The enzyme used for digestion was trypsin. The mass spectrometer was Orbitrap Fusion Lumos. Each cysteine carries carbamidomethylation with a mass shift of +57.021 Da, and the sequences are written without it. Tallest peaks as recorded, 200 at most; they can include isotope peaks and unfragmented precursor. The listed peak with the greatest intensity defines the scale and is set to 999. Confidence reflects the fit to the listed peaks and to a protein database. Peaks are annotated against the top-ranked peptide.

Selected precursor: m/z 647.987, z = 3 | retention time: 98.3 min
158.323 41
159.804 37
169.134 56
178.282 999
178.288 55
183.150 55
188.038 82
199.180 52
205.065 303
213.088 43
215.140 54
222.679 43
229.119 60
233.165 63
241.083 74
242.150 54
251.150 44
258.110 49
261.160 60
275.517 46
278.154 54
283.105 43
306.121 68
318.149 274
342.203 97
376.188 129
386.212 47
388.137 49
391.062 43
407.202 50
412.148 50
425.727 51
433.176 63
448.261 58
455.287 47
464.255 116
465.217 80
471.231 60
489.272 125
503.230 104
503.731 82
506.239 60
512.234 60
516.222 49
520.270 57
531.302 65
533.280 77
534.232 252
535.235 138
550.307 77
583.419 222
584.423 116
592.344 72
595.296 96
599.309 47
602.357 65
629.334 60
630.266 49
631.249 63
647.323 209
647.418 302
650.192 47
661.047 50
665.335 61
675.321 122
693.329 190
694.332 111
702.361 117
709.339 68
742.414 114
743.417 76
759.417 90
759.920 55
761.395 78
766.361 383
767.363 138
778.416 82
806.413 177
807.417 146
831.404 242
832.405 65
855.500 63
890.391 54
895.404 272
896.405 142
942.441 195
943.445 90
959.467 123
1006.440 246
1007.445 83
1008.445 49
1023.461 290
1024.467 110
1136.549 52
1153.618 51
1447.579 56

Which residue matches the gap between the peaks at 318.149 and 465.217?
It works out to 147.068, which fits phenylalanine (F) (residue mass 147.068).

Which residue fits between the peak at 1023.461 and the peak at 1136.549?
Gap: 113.088 | Match: leucine or isoleucine (L/I) | Residue mass: 113.084

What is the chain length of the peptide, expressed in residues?
Number of residues: 17.

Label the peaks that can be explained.
278.154 y2 +MK, 448.261 y4 +GL, 595.296 y5 +M[Oxidation], 709.339 y6 +N, 766.361 y7 +G, 895.404 y8 +E, 1023.461 y9 +Q, 512.234 y9(2+), 1136.549 y10 +I, 205.065 b2 +GM[Oxidation], 318.149 b3 +L, 465.217 b4 +F, 693.329 b6 +LD, 806.413 b7 +L, 702.361 y7-CH4SO, 831.404 y8-CH4SO, 959.467 y9-CH4SO, 1006.440 y9-NH3, 503.230 y9-H2O(2+), 629.334 b6-CH4SO, 675.321 b6-H2O, 742.414 b7-CH4SO, 855.500 b8-CH4SO, 665.335 a6, 778.416 a7, 342.203 internal LDL, 376.188 internal FLD, 455.287 internal LDLI, 489.272 internal LFLD, 503.731 y9-H2O(2+)+i, 694.332 b6+i, 743.417 b7-CH4SO+i, 767.363 y7+i, 807.417 b7+i, 832.405 y8-CH4SO+i, 896.405 y8+i, 1007.445 y9-NH3+i, 1008.445 y9-NH3+2i, 1024.467 y9+i

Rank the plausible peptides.
GM[Oxidation]LFLDLIQEGNM[Oxidation]GLMK - 0.90; or GM[Oxidation]LFLDLIQEGNMGLM[Oxidation]K - 0.10

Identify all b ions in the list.
b2, b3, b4, b6 and b7.

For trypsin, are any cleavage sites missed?
There are none.

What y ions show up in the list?
y2, y4, y5, y6, y7, y8, y9 and y10.